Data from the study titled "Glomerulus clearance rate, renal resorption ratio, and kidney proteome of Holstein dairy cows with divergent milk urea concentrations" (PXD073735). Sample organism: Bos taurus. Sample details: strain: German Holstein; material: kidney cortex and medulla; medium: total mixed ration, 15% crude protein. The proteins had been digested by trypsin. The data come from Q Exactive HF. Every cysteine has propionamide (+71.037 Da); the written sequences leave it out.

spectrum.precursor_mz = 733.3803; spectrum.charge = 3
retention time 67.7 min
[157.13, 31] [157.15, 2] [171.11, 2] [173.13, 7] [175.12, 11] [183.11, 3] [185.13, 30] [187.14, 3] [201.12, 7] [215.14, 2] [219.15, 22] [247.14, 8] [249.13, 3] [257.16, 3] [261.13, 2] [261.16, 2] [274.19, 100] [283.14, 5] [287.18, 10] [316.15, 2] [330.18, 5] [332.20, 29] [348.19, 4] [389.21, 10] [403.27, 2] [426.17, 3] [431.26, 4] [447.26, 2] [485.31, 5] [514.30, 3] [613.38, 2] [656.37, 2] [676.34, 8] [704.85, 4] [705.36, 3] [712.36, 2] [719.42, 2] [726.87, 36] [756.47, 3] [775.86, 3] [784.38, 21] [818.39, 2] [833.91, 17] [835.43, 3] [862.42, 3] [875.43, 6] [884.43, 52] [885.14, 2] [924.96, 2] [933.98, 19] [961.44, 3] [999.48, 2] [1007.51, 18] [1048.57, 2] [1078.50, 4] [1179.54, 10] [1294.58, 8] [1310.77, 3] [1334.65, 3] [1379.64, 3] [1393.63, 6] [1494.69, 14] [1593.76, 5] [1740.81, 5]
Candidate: AIFVTVDTPYLGNRFDDVR
Est. probability: 0.99
Alternatives: none in contention
Modified residues: none
Chemical formula: C100H152N26O30
Precursor error: +1.0 ppm
Share of listed intensity explained: 79%
Backbone bonds with an ion: 10 of 18
Taxon: Bos taurus
Stretches of unproven order: A1-I2, P9-D16
Ions assigned:
157.13	a2
171.11	internal LG
173.13	internal VT-CO
175.12	y1
183.11	internal VT-H2O
185.13	b2
201.12	internal VT
219.15	internal FV-CO
247.14	internal FV
257.16	y2-NH3
261.16	internal IF
274.19	y2
316.15	internal TVD
330.18	internal FVT-H2O
332.20	b3
348.19	internal FVT
389.21	y3
403.27	a4
431.26	b4
447.26	internal FVTV
514.30	b5-H2O
676.34	y11++
726.87	y12++
775.86	y13-NH3++
784.38	y13++
833.91	y14++
875.43	y15-H2O++
884.43	y15++
924.96	y16-H2O++
933.98	y16++
961.44	y8-NH3
1007.51	y17++
1334.65	y11-NH3